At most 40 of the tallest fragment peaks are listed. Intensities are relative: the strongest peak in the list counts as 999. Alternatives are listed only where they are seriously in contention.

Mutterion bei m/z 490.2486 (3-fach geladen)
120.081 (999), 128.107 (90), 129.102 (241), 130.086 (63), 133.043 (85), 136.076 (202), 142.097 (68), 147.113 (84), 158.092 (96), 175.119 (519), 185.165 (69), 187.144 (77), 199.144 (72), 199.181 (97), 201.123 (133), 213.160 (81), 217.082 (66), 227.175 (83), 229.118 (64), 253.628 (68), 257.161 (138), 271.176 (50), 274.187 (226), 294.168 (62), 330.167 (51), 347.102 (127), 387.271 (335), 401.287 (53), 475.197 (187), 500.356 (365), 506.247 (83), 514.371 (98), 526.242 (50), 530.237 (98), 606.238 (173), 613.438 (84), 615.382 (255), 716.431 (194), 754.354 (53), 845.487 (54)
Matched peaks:
ion	m/z
y1	175.12
y2	274.19
y3	387.27
y4	500.36
y5	615.38
y6	716.43
b4	475.20
b5	606.24
y1-NH3	158.09
y2-NH3	257.16
y7-H2O	845.49
int IV-CO	185.17
int LI-CO	199.18
int DL-CO	201.12
int IV	213.16
int TD	217.08
int LI	227.18
int DL	229.12
int TDL	330.17
int GEC(cam)	347.10
Imm-F	120.08
Imm-C(cam)	133.04
Candidates:
- KGEC(cam)MFTDLIVR (prob. 99%)
Formula: C63H105N17O19S2; Mass error: +1.7 ppm; Bonds covered: 8 of 11; Protein's organism: Treponema denticola; Stretches of unproven order: K1-C4
Likely also present: RHPDYSVVLLLR (3+), giving b2 294.17, y3 401.29, b4 506.25, y4 514.37, y5 613.44

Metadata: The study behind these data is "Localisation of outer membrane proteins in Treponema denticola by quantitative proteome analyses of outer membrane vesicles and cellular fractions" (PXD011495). The sample comes from Treponema denticola ATCC 35405. The sample: strain: ATCC 35405. Digestion was done with trypsin. The mass spectrometer used for acquisition was Q Exactive.